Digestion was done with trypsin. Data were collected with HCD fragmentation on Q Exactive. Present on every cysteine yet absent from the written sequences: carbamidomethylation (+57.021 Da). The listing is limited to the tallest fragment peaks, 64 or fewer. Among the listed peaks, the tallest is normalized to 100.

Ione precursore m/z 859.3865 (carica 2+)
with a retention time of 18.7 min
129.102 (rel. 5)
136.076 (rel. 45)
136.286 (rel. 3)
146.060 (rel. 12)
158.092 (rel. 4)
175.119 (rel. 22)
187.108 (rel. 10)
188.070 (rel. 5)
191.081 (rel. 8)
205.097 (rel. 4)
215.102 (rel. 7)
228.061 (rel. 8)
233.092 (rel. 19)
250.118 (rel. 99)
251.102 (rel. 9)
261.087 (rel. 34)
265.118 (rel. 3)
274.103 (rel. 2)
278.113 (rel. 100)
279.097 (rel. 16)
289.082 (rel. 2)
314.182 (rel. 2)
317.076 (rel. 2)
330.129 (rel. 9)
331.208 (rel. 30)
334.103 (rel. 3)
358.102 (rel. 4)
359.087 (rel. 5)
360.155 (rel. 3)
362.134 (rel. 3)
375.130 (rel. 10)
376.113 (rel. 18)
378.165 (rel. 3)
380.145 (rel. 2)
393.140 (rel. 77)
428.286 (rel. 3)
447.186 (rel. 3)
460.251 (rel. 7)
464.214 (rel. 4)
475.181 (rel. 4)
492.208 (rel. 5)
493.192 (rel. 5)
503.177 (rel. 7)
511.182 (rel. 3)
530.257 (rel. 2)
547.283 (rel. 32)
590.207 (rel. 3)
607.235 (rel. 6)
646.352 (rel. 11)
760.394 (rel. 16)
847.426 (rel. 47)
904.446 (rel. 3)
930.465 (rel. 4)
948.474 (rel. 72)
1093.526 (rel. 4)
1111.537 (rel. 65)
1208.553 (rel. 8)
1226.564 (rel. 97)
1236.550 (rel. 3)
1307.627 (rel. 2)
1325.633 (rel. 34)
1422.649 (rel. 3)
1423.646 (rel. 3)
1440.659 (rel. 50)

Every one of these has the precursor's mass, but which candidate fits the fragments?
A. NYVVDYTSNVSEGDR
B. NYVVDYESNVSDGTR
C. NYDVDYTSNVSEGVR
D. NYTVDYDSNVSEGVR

C; NYDVDYTSNVSEGVR. Matched ions (b and y): 3 for A, 3 for B, 16 for C and 9 for D.

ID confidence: very strong, 99%
Fragment annotation:
| m/z | ion |
|---|---|
| 278.113 | b2 |
| 250.118 | a2 |
| 1226.564 | y11 |
| 393.140 | b3 |
| 948.474 | y9 |
| 1111.537 | y10 |
| 1440.659 | y13 |
| 847.426 | y8 |
| 136.076 | imm. Y |
| 1325.633 | y12 |
| 261.087 | b2-NH3 |
| 547.283 | y5 |
| 331.208 | y3 |
| 175.119 | y1 |
| 376.113 | b3-NH3 |
| 760.394 | y7 |
| 279.097 | internal YD |
| 646.352 | y6 |
| 375.130 | b3-H2O |
| 187.108 | internal VS |
| 251.102 | internal YD-CO |
| 330.129 | internal DVD |
| 1208.553 | y11-H2O |
| 460.251 | y4 |
| 215.102 | internal DV |
| 607.235 | b5 |
| 492.208 | b4 |
| 493.192 | internal YDVD |
| 1093.526 | y10-H2O |
| 464.214 | a4 |
| 930.465 | y9-H2O |
| 475.181 | b4-NH3 |
| 158.092 | y1-NH3 |
| 1423.646 | y13-H2O+i |
| 590.207 | b5-NH3 |
| 378.165 | internal YDV |
| 1422.649 | y13-H2O |
| 265.118 | internal YT |
| 362.134 | internal DYT-H2O |
| 530.257 | y5-NH3 |
| 380.145 | internal DYT |
| 1307.627 | y12-H2O |
| 314.182 | y3-NH3 |
| 274.103 | internal SEG |